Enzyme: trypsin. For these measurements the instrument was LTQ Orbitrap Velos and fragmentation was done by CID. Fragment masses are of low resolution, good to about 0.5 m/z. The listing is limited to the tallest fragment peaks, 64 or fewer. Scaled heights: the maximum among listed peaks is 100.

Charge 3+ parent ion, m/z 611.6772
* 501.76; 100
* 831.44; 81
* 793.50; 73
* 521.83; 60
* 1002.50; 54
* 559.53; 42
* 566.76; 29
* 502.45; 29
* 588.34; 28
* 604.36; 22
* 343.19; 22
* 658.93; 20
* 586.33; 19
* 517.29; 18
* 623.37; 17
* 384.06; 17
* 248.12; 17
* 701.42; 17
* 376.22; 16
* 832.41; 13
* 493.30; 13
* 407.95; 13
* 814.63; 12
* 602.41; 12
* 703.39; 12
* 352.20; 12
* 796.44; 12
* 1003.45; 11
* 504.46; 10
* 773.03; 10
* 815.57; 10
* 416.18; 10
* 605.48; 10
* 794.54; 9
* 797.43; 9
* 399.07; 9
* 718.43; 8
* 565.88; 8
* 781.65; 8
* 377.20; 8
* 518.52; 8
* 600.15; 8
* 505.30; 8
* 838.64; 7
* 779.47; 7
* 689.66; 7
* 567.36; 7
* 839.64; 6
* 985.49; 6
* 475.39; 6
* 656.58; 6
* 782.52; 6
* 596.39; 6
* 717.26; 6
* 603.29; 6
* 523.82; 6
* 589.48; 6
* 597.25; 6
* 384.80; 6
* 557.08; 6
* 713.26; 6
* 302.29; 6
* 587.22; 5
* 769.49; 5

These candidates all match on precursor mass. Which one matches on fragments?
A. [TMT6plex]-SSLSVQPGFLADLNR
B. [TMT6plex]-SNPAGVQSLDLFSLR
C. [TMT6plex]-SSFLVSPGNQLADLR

Candidate A: [TMT6plex]-SSLSVQPGFLADLNR.

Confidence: firm
Assigned peaks: 588.34 -> y5; 701.42 -> y6; 1002.50 -> y9; 501.76 -> y9 2+; 565.88 -> y10 2+; 604.36 -> b4; 703.39 -> b5; 831.44 -> b6; 566.76 -> b9 2+; 623.37 -> b10 2+; 773.03 -> b13 2+; 586.33 -> b4-H2O; 376.22 -> a2; 517.29 -> y4 or b3; 658.93 -> y12 2+ or b11 2+; 587.22 -> b4-H2O isotope; 589.48 -> y5 isotope; 605.48 -> b4 isotope; 832.41 -> b6 isotope; 1003.45 -> y9 isotope